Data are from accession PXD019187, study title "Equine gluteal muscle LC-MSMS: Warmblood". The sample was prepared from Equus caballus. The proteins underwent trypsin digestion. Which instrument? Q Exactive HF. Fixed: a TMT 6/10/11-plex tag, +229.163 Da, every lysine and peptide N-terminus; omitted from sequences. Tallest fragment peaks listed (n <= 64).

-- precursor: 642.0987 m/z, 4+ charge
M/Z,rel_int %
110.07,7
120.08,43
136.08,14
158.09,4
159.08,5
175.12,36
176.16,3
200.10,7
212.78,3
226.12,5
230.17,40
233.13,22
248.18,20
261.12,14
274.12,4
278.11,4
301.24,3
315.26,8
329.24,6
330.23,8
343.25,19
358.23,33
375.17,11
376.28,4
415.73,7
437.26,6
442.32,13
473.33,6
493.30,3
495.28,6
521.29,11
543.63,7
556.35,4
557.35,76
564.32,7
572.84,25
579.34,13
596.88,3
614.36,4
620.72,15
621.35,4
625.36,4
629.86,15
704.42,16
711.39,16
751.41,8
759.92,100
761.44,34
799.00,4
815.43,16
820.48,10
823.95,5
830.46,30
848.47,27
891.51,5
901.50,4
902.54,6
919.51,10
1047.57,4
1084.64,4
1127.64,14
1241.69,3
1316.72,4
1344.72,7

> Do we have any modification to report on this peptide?
No reportable modification.

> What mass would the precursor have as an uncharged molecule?
2564.366 Da. Working: subtract the proton mass 1.00728 from the m/z, then multiply by 4.

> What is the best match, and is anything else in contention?
- IVDFGSAQPYNPQALRPLGHR (0.99)

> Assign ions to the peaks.
175.12 is y1 | 579.34 is y5 | 572.84 is y10²⁺ | 629.86 is y11²⁺ | 711.39 is y12²⁺ | 759.92 is y13²⁺ | 823.95 is y14²⁺ | 343.25 is b1 | 442.32 is b2 | 557.35 is b3 | 704.42 is b4 | 761.44 is b5 | 848.47 is b6 | 919.51 is b7 | 1047.57 is b8 | 158.09 is y1-NH3 | 902.54 is y8-NH3 | 1127.64 is y10-NH3 | 564.32 is y10-NH3²⁺ | 1241.69 is y11-NH3 | 621.35 is y11-NH3²⁺ | 751.41 is y13-NH3²⁺ | 815.43 is y14-NH3²⁺ | 830.46 is b6-H2O | 901.50 is b7-H2O | 315.26 is a1 | 820.48 is a6 | 891.51 is a7 | 159.08 is int. SA | 200.10 is int. AQ | 226.12 is int. QP | 233.13 is int. PY-CO | 261.12 is int. PY | 278.11 is int. YN | 375.17 is int. PYN | 110.07 is imm(H) | 120.08 is imm(F) | 136.08 is imm(Y) | 230.17 is cleaved tag